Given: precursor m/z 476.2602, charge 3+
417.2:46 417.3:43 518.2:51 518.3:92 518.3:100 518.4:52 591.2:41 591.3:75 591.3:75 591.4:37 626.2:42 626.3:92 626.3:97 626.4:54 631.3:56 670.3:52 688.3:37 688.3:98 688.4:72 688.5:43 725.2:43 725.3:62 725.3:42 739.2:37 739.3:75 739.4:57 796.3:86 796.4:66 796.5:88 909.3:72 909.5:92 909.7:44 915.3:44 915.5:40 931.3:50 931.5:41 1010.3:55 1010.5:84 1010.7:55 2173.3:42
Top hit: PSQIEAIGITNQR (confidence 90%)
PTMs: none; Theoretical neutral mass: 1425.7576 Da; Precursor error: +0.8 ppm; Explained intensity: 30%; Backbone bonds with an ion: 5 of 12; Neutral mass: 1425.759 Da; Peptide ends: one end was not made by the enzyme; Stretches of unproven order: P1-A6, N11-R13
Fragment annotation: 417.2 is y3 +NQR, 518.3 is y4 +T, 631.3 is y5 +I, 688.3 is y6 +G, 626.3 is b6, 739.3 is b7 +I, 796.5 is b8 +G, 909.5 is b9 +I, 1010.5 is b10 +T

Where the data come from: The study covers Mycoplasmoides genitalium G37 and Mycoplasma mycoides subsp. capri str. GM12. Stationary-phase cells grown in SP4 with maltose, PBS-washed, osmotically lysed, membranes pelleted at 36,000 x g; Rapigest, reduction/alkylation, trypsin/Lys-C digest, C18 cleanup; nanoLC C18 on Orbitrap Velos Pro, top-18 CID DDA. Experimental condition: strain: JCVI-Syn3A; material: membrane-enriched cell fraction; genotype: synthetic minimal genome; medium: SP4 medium with 3 mg/mL maltose; time: stationary phase; extract: trypsin/Lys-C digest, C18 cleanup. Proteolysis was carried out with trypsin. Analysis was carried out on LTQ Orbitrap Velos Pro. Low-resolution MS/MS; allow 0.5 m/z on fragment masses.